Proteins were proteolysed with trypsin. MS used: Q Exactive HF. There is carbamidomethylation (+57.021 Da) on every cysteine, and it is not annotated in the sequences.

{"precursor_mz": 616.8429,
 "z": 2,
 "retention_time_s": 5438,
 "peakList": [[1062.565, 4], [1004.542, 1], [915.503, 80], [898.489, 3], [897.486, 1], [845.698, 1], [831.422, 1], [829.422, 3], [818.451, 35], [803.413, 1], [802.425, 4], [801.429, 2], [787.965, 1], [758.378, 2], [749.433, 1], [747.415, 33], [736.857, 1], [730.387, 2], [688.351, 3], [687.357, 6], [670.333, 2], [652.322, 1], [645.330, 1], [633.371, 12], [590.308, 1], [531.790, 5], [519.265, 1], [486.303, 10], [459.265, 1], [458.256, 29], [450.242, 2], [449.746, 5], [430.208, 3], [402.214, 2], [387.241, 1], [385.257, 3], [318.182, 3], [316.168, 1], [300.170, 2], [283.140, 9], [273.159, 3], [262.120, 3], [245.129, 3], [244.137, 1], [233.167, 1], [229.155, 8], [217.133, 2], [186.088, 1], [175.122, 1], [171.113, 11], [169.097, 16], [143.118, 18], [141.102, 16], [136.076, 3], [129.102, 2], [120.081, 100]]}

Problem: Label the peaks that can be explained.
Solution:
mz,ion
229.155,y2
385.257,y3
486.303,y4
633.371,y5
747.415,y6
818.451,y7
915.503,y8
458.256,y8++
1062.565,y9
531.790,y9++
171.113,b2
318.182,b3
730.387,y6-NH3
801.429,y7-NH3
897.486,y8-H2O
449.746,y8-NH3++
300.170,b3-H2O
143.118,a2
141.102,PA-CO internal
169.097,PA internal
186.088,AN internal
217.133,FP-CO internal
245.129,FP internal
262.120,NF internal
283.140,PAN internal
316.168,FPA internal
430.208,FPAN internal
519.265,NFTR internal
687.357,PANFTR internal
120.081,immonium F

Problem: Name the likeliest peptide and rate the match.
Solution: GLFPANFTRPL [almost certain, 98%]

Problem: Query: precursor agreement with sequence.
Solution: -0.1 ppm, based on a calculated m/z of 616.8429.

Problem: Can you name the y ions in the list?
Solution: y2, y3, y4, y5, y6, y7, y8 and y9.

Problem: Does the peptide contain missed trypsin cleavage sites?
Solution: Count: 0.

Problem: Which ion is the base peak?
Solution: At m/z 120.081 the ion is immonium F, which denotes the immonium ion of phenylalanine.